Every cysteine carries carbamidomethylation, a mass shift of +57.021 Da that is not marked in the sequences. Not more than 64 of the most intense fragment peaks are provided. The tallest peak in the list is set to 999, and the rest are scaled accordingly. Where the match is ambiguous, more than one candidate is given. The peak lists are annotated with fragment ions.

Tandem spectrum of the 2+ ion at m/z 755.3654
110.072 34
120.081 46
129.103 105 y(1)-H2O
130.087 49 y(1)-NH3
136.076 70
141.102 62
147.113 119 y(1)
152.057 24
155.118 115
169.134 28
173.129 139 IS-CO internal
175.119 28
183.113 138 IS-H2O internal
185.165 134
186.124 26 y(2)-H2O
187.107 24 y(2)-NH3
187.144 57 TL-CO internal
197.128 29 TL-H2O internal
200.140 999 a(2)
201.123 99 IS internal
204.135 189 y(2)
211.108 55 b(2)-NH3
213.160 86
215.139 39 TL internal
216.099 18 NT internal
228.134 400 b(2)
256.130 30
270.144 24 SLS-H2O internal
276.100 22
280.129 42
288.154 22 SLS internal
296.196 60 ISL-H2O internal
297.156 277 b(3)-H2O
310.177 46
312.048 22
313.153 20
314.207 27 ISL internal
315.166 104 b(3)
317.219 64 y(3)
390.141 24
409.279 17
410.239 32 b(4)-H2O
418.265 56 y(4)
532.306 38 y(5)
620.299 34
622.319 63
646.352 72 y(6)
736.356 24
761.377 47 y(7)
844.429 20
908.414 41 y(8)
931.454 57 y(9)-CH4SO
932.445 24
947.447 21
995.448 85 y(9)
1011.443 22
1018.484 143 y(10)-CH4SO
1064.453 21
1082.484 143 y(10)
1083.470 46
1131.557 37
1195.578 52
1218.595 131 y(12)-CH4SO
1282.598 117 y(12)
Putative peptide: NISLSSM[Oxidation]DNNTLGK, 99%
Precursor mass error: +1.4 ppm; Bond coverage: 12 of 13; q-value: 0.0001; Protein: MIF4G domain-containing protein (ifg-1, A0A486WX07); Residues: 847-860; Order taken from the database: N1-I2

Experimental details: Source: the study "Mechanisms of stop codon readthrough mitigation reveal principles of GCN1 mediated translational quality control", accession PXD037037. The study's record names Caenorhabditis elegans and Homo sapiens. The proteins underwent trypsin digestion. The mass spectrometer used was Q Exactive HF, with HCD as the fragmentation method.